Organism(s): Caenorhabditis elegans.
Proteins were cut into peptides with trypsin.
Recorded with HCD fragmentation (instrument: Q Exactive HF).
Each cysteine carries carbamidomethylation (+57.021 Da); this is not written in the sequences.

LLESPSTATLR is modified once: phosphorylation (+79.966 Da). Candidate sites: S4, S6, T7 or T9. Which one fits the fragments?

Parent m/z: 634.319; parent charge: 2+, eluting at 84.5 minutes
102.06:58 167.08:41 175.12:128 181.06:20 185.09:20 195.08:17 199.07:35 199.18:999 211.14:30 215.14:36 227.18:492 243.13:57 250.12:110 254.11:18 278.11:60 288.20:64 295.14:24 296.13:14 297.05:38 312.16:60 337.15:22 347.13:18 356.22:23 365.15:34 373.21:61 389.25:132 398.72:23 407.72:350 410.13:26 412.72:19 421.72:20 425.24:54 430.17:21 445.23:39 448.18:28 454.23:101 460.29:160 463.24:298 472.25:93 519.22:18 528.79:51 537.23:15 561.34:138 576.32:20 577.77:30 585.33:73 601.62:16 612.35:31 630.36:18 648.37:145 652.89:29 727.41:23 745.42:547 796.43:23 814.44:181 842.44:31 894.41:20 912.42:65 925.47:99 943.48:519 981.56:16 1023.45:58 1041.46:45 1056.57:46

S4, not S6, is consistent with y7(2+) at 373.21, y6 at 648.37 and y7 at 745.42. Ion evidence (y5 at 561.34, y6 at 648.37 and y7 at 745.42) fits S4, not T7. y4 at 460.29, y6 at 648.37 and y7 at 745.42: consistent with S4, not with T9. LLES[Phospho]PSTATLR, with S4 as the site.

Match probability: 99%
Assigned peaks:
| m/z | ion |
|---|---|
| 199.18 | a2 |
| 745.42 | y7 |
| 943.48 | y9-H3PO4 |
| 227.18 | b2 |
| 407.72 | y8-H3PO4(2+) |
| 814.44 | y8-H3PO4 |
| 460.29 | y4 |
| 648.37 | y6 |
| 561.34 | y5 |
| 389.25 | y3 |
| 175.12 | y1 |
| 472.25 | y9-H3PO4(2+) |
| 585.33 | precursor-H3PO4(2+) |
| 912.42 | y8 |
| 288.20 | y2 |
| 373.21 | y7(2+) |
| 1023.45 | y9-H2O |
| 102.06 | imm. E |
| 243.13 | int LE |
| 425.24 | b4-H3PO4 |
| 528.79 | y10-H3PO4(2+) |
| 1056.57 | y10-H3PO4 |
| 1041.46 | y9 |
| 167.08 | int PS-H2O |
| 297.05 | int ES[Phospho] |
| 215.14 | int TL |
| 577.77 | y10(2+) |
| 356.22 | b3 |
| 727.41 | y7-H2O |
| 894.41 | y8-H2O |
| 185.09 | int PS |
| 630.36 | y6-H2O |